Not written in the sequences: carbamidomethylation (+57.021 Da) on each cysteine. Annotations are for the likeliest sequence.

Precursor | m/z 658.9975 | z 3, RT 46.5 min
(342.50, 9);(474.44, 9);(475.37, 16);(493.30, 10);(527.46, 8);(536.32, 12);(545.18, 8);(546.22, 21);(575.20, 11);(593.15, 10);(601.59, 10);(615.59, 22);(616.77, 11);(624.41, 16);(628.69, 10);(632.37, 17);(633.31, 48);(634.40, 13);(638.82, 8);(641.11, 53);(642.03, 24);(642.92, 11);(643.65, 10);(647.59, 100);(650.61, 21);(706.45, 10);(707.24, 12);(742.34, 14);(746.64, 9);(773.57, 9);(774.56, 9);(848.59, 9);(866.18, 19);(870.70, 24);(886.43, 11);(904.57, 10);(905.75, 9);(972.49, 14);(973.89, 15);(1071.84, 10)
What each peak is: 475.37: y4, 546.22: y5 +A, 633.31: y6 +S, 746.64: y7 +I, 904.57: y9 +GT, 545.18: b5, 773.57: b7 +EV, 972.49: b9 +AQ, 536.32: b10++ +V, 615.59: b12++ +GT, 527.46: b10-H2O++ or b5-H2O, 634.40: y6 iso1
Call: INTSEEVAQVGTISANGER - high
Modified residues: none
Elemental formula: C80H135N25O33
Mass error: +2.7 ppm
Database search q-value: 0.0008
Precursor neutral mass: 1973.971 Da
Residues the ladder does not order: I1-E5, E6-V7, A8-Q9, G11-T12, N16-R19

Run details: For digestion, trypsin was used. Note that the instrument was LTQ Orbitrap Elite. Expect fragment mass errors of up to 0.5 m/z.